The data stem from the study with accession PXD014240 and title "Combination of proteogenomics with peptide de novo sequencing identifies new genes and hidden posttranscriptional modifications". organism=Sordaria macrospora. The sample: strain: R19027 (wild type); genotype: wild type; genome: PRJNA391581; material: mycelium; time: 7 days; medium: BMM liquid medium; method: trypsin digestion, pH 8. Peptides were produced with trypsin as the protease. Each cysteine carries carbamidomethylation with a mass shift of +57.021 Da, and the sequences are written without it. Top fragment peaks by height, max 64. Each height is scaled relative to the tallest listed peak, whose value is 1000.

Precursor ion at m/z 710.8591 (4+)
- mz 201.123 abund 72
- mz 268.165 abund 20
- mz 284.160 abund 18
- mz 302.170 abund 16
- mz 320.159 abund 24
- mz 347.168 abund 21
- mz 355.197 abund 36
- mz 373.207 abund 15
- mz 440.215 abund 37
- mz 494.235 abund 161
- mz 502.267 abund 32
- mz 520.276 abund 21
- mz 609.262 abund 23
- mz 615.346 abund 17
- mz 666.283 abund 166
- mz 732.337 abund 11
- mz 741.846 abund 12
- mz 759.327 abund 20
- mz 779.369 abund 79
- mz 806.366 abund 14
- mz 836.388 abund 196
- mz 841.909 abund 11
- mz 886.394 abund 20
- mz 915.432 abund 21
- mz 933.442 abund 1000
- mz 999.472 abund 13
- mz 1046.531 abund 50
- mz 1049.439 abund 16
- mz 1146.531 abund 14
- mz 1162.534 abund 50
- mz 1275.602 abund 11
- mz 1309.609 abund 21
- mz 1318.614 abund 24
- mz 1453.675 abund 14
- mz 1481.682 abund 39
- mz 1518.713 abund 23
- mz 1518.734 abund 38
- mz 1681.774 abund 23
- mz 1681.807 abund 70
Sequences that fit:
- TVTAFIDQGLDDKNYIIPGLGDFGDR (99%)
Chemical formula: C127H194N32O42
Monoisotopic mass: 2839.4028 Da
Intensity explained: 84%
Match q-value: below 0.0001
From protein: uracil phosphoribosyltransferase (SMACR_07016, A0A8S8ZFL1)
Species: Sordaria macrospora
Neutral mass: 2839.407 Da
Order taken from the database: T1-V2, I6-N14, G24-R26
Peak assignments: y3 +GDR at 347.168; y4 +F at 494.235; y5 +D at 609.262; y6 +G at 666.283; y7 +L at 779.369; y8 +G at 836.388; y9 +P at 933.442; b2 +TV at 201.123; b3 +T at 302.170; b4 +A at 373.207; b5 +F at 520.276; b14 at 1518.734; b15 +Y at 1681.807; y9-H2O at 915.432; b3-H2O at 284.160; b4-H2O at 355.197; b5-H2O at 502.267; b6-H2O at 615.346; internal-IPG at 268.165; internal-TAF at 320.159; internal-PGLGD at 440.215